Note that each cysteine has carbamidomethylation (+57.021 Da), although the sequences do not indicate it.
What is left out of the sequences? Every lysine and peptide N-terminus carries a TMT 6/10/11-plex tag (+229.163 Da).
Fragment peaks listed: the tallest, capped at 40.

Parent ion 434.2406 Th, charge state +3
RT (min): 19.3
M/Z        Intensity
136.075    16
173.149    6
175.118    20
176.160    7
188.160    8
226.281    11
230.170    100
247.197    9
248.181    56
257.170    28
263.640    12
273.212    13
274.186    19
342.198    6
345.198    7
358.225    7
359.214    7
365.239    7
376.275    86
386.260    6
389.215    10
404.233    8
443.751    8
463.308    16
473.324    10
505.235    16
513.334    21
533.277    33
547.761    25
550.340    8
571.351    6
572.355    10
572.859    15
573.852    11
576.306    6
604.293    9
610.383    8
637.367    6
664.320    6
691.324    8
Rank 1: DCVSPHK
Estimated confidence: very high, 99%
Calculated mass: 1299.7011 Da | Share of listed intensity explained: 43% | Protein match: Beta-1,4-galactosyltransferase 1 (B4GALT1, P15291) | Position in protein: 171-177 | Taxon: Homo sapiens
Ion assignments: 230.170 is whole tag, 376.275 is y1, 257.170 is y2(2+), 513.334 is y2, 505.235 is b2, 604.293 is b3, 691.324 is b4, 610.383 is y3, 345.198 is b1, 576.306 is a3

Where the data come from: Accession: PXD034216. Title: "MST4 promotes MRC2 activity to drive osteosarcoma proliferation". The sample was sourced from Homo sapiens. Sample conditions: strain: SaOS-2; material: osteosarcoma cells; tmt mix: MST4 overexpression and empty vector control, three replicates each. The enzyme used for digestion was trypsin. For these measurements the instrument was Orbitrap Fusion and fragmentation was done by HCD.